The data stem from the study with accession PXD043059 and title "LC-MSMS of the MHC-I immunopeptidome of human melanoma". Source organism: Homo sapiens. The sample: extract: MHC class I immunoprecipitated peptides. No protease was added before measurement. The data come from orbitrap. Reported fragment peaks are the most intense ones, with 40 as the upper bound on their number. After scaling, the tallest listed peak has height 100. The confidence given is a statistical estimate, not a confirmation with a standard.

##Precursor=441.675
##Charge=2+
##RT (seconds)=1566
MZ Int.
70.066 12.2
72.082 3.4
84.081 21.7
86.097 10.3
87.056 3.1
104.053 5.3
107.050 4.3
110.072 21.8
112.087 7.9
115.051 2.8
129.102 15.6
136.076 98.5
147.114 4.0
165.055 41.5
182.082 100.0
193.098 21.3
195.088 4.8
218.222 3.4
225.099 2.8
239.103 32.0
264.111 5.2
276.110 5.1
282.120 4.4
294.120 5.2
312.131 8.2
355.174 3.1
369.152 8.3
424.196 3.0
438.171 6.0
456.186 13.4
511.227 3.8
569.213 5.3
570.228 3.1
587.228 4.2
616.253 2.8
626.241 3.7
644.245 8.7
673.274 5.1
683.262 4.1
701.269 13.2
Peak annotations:
182.082	y1 +Y
239.103	y2 +G
312.131	b3 +SSH
369.152	b4 +G
456.186	b5 +S
587.228	b6 +M
294.120	b6^2
644.245	b7 +G
701.269	b8 +G
438.171	b5-H2O
569.213	b6-H2O
626.241	b7-H2O
683.262	b8-H2O
616.253	a7
673.274	a8
87.056	internal GG-CO
115.051	internal GG
195.088	internal HG
225.099	internal SH
264.111	internal SHG-H2O
282.120	internal SHG
104.053	imm. M
110.072	imm. H
136.076	imm. Y
Possible identities: {"SSHGSMGGY": 0.99}
Elemental formula: C35H51N11O14S; Calculated mass: 881.3338 Da; Cleavages seen: 6 of 8; Source protein: Protein SSXT (SS18, Q15532); Protein positions: 155-163; Protein's organism: Homo sapiens